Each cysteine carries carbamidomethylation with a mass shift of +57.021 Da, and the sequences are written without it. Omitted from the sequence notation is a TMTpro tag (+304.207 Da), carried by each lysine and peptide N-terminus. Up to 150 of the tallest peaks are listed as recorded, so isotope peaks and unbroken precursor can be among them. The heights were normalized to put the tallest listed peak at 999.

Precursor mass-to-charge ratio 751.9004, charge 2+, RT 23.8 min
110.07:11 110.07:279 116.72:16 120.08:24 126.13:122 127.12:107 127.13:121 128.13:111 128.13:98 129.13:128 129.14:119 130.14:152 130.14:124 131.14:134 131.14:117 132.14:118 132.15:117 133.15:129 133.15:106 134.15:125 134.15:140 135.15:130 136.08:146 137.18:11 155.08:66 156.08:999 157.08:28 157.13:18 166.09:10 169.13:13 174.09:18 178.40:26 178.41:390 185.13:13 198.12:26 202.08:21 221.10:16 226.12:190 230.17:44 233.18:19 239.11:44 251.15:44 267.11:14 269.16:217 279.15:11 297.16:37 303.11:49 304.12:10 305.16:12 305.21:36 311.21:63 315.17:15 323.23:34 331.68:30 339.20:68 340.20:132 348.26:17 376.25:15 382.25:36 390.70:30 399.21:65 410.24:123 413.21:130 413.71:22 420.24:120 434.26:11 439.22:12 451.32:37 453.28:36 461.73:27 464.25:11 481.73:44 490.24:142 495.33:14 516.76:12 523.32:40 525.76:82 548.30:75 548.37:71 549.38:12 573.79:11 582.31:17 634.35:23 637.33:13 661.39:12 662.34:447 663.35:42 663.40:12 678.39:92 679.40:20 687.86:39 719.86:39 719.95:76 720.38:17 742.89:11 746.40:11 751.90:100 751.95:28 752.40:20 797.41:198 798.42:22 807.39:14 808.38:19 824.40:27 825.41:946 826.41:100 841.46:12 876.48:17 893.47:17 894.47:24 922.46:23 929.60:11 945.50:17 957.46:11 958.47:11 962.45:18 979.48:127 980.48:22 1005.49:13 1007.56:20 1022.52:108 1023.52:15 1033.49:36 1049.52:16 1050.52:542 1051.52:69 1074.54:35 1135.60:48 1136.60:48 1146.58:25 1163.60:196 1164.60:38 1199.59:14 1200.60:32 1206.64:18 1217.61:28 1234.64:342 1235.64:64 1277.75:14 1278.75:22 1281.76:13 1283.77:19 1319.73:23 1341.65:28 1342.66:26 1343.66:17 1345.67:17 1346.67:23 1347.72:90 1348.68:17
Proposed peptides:
  DQNYPGAIAIH	0.99
PTMs: only the fixed ones
Molecular formula: C61[13C]7H104N16[15N]2O20
Calculated mass: 1501.7850 Da
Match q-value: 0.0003
Protein: Protease 1 (P15636)
Protein positions: 343-353
Organism: Achromobacter lyticus
Observed mass: 1501.786 Da
Order not shown by the fragments: none
Peak assignments: 156.08 y1, 269.16 y2, 340.20 y3, 453.28 y4, 678.39 y7, 841.46 y8, 420.24 b1, 548.30 b2, 662.34 b3, 825.41 b4, 922.46 b5, 979.48 b6, 1050.52 b7, 1163.60 b8, 1234.64 b9, 1347.72 b10, 251.15 y2-H2O, 807.39 b4-H2O, 808.38 b4-NH3, 962.45 b6-NH3, 1033.49 b7-NH3, 1146.58 b8-NH3, 1217.61 b9-NH3, 634.35 a3, 797.41 a4, 894.47 a5, 1022.52 a7, 1135.60 a8, 1206.64 a9, 1319.73 a10, 742.89 prec-H2O++, 751.90 prec++, 155.08 int. PG, 157.13 int. AI-CO, 185.13 int. AI, 226.12 int. PGA, 339.20 int. PGAI, 410.24 int. PGAIA, 523.32 int. PGAIAI, 110.07 imm(H), 136.08 imm(Y), 305.21 tag ion, 126.13 tag reporter, 127.12 tag reporter, 127.13 tag reporter, 128.13 tag reporter, 128.13 tag reporter, 129.13 tag reporter, 129.14 tag reporter, 130.14 tag reporter, 130.14 tag reporter, 131.14 tag reporter, 131.14 tag reporter, 132.14 tag reporter, 132.15 tag reporter, 133.15 tag reporter, 133.15 tag reporter, 134.15 tag reporter, 134.15 tag reporter, 135.15 tag reporter, 157.08 y1 13C, 663.35 b3 13C, 679.40 y7 13C, 752.40 prec++ 13C, 798.42 a4 13C, 826.41 b4 13C, 980.48 b6 13C, 1023.52 a7 13C, 1051.52 b7 13C, 1136.60 a8 13C, 1164.60 b8 13C, 1235.64 b9 13C

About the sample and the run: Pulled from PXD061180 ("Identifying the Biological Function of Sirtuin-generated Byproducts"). The sample was obtained from Homo sapiens. Sample details: strain: HCT116; material: cell lysate; extract: soluble fraction after 48-58 °C heat gradient; multiplexed treatments: water control, O-acetyl-ADP-ribose, ADP-ribose, nicotinamide, NAD, AMP (1 mM each). The digestion used trypsin. MS instrument: Orbitrap Fusion Lumos | fragmentation: HCD.